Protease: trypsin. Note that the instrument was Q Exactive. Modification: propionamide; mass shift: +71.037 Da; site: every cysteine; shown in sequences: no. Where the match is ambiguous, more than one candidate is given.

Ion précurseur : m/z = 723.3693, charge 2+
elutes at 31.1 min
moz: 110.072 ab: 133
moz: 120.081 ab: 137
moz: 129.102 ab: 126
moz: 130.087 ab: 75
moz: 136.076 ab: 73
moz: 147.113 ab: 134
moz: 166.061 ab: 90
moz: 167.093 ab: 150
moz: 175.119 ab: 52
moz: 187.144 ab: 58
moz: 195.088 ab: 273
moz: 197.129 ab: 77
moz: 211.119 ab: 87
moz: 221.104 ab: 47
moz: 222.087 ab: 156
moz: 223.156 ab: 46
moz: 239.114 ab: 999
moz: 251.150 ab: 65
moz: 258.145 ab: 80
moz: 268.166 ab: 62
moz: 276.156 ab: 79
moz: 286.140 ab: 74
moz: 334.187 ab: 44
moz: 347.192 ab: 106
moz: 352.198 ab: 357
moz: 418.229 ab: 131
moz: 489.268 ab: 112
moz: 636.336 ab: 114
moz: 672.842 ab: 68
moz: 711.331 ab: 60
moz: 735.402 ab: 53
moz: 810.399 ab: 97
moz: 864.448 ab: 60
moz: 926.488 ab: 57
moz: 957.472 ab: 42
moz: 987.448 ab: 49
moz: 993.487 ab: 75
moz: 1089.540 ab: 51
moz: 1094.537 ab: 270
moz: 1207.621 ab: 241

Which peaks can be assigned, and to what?
147.113 = y1, 276.156 = y2, 347.192 = y3, 418.229 = y4, 489.268 = y5, 636.336 = y6, 735.402 = y7, 864.448 = y8, 993.487 = y9, 1094.537 = y10, 1207.621 = y11, 672.842 = y12^2+, 239.114 = b2, 352.198 = b3, 711.331 = b6, 810.399 = b7, 957.472 = b8, 129.102 = y1-H2O, 130.087 = y1-NH3, 258.145 = y2-H2O, 221.104 = b2-H2O, 334.187 = b3-H2O, 211.119 = a2, 223.156 = int HL-CO, 251.150 = int HL, 110.072 = immonium H, 120.081 = immonium F

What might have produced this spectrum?
THLTEEVFAAAEK
Confidence in the match: 0.99
Competing matches: nothing close